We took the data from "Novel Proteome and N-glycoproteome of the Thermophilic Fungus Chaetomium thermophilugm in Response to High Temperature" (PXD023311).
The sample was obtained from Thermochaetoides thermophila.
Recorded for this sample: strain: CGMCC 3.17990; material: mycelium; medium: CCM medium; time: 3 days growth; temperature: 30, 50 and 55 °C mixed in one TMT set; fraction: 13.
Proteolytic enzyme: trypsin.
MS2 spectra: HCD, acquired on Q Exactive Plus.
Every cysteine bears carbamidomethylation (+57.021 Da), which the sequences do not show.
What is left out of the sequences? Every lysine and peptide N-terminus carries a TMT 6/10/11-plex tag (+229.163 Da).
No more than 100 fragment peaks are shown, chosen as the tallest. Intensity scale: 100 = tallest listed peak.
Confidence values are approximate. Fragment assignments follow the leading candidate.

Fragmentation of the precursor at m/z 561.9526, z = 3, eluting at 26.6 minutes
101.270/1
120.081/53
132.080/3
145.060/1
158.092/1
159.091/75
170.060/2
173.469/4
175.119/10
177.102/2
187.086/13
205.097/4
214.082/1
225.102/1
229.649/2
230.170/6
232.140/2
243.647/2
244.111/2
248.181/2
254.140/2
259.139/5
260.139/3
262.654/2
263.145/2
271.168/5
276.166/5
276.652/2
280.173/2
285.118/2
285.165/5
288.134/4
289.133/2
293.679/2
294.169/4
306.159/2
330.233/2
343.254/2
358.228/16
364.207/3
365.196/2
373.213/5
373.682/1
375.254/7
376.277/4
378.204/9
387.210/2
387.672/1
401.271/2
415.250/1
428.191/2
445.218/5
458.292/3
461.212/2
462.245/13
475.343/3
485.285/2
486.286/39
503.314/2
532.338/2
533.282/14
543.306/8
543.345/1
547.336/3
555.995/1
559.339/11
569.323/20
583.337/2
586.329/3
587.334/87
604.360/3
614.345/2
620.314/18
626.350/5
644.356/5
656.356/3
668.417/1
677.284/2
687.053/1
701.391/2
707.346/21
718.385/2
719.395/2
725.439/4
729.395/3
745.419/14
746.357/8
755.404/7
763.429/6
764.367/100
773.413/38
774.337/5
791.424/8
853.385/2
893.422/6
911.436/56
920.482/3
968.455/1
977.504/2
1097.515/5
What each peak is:
ion	m/z
y7	764.367
b3	587.334
Imm-W	159.091
y8	911.436
Imm-F	120.081
b2	486.286
b4	773.413
y6	707.346
b3-H2O	569.323
y5	620.314
b1	358.228
a4	745.419
y4	533.282
y3	462.245
a3	559.339
y1	175.119
y7-H2O	746.357
b4-H2O	755.404
y8-H2O	893.422
cleaved tag	230.170
y9	1097.515
y2	276.166
y2-NH3	259.139
y3-NH3	445.218
int FG	205.097
int TW	288.134
a2	458.292
int TW-CO	260.139
b5	920.482
a1	330.233
b6	977.504
int FG-CO	177.102
y1-NH3	158.092
int GS	145.060
y7-H2O++	373.682
ID: QQTWFGSSAWTR
Chance of being right: 99%
Alternative assignments: n/a
Mods: only the fixed ones | Formula: C74[13C]4H111N20[15N]O21 | Calculated monoisotopic mass: 1682.8368 Da | Explained intensity: 78% | Bonds covered: 11 of 11 | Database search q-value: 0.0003 | Protein match: Succinate dehydrogenase cytochrome-like protein (CTHT_0027650, G0S771) | Residues: 76-87 | Species: Chaetomium thermophilum | Observed mass: 1682.836 Da | Residues whose order the peaks leave open: none